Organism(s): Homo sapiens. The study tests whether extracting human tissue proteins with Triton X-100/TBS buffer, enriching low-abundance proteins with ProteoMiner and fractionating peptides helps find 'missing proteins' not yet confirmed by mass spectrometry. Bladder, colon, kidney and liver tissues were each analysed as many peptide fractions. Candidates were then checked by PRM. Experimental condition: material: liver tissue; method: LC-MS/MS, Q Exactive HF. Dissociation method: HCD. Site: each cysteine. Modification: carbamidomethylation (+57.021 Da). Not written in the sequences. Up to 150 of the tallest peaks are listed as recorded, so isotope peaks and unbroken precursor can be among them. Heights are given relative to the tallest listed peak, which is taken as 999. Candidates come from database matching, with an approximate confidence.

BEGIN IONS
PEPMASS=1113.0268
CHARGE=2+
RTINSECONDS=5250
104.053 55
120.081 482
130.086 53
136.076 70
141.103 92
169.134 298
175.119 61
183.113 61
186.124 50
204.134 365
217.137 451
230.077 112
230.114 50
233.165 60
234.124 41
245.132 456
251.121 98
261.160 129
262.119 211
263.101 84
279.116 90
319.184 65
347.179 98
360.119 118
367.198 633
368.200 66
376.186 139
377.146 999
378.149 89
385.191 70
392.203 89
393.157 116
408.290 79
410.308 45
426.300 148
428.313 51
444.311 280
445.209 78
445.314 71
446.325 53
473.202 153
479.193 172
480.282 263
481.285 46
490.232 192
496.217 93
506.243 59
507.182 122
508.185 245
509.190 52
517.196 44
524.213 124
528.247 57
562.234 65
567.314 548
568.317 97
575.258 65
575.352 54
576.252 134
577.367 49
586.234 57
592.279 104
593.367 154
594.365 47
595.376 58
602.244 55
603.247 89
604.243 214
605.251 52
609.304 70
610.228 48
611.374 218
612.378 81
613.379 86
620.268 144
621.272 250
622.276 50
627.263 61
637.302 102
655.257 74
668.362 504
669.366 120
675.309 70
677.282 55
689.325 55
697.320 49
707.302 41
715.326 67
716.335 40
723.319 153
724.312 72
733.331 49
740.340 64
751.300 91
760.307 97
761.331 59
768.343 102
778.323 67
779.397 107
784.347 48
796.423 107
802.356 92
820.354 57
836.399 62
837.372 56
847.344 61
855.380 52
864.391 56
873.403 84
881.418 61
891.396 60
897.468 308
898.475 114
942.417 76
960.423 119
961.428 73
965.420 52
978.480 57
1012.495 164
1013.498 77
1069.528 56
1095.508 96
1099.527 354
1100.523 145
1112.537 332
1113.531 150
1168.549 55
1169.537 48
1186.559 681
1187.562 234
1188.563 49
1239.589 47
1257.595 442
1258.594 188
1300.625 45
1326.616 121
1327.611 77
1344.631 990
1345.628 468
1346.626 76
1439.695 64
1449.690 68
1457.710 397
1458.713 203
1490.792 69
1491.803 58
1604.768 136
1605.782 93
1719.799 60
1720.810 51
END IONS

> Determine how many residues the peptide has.
A total of 20 residues.

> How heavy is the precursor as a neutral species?
Neutral mass: 2224.039 Da; formula: (m/z − 1.00728) × 2.

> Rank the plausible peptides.
LMFNDFLSASSDTQTSLYKG [very high]

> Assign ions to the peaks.
104.05 imm. M; 120.08 imm. F; 136.08 imm. Y; 186.12 y2-H2O; 204.13 y2; 217.14 a2; 230.08 ND internal; 230.11 TQ internal; 233.17 FL-CO internal; 234.12 FN-CO internal; 245.13 b2; 251.12 MF-CO internal; 261.16 FL internal; 262.12 FN internal; 263.10 DF internal; 279.12 MF internal; 367.20 y3; 368.20 y3 isotope; 376.19 DFL internal; 377.15 FND internal; 378.15 FND internal isotope; 392.20 b3; 393.16 MFN internal; 480.28 y4; 481.29 y4 isotope; 490.23 NDFL internal; 506.24 b4; 508.19 MFND internal; 509.19 MFND internal isotope; 524.21 FNDF internal; 567.31 y5; 568.32 y5 isotope; 604.24 b5-NH3; 605.25 b5-NH3 isotope; 621.27 b5; 622.28 b5 isotope; 668.36 y6; 669.37 y6 isotope; 740.34 a6; 768.34 b6; 779.40 y7-NH3; 796.42 y7; 864.39 b7-NH3; 881.42 b7; 897.47 y8; 898.48 y8 isotope; 1012.50 y9; 1013.50 y9 isotope; 1099.53 y10; 1100.52 y10 isotope; 1168.55 y11-H2O; 1169.54 y11-NH3; 1186.56 y11; 1187.56 y11 isotope; 1188.56 y11 2nd isotope; 1239.59 y12-H2O; 1257.60 y12; 1258.59 y12 isotope; 1326.62 y13-H2O; 1327.61 y13-H2O isotope; 1344.63 y13; 1345.63 y13 isotope; 1346.63 y13 2nd isotope; 1439.70 y14-H2O; 1457.71 y14; 1458.71 y14 isotope; 1604.77 y15; 1605.78 y15 isotope; 1719.80 y16; 1720.81 y16 isotope

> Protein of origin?
Hydroxymethylglutaryl-CoA synthase, mitochondrial (HMGCS2, P54868), residues 315 to 334.

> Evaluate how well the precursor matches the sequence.
Referenced to the computed m/z of 1113.0252, the error is +1.5 ppm.

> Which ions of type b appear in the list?
b2, b3, b4, b5, b6 and b7.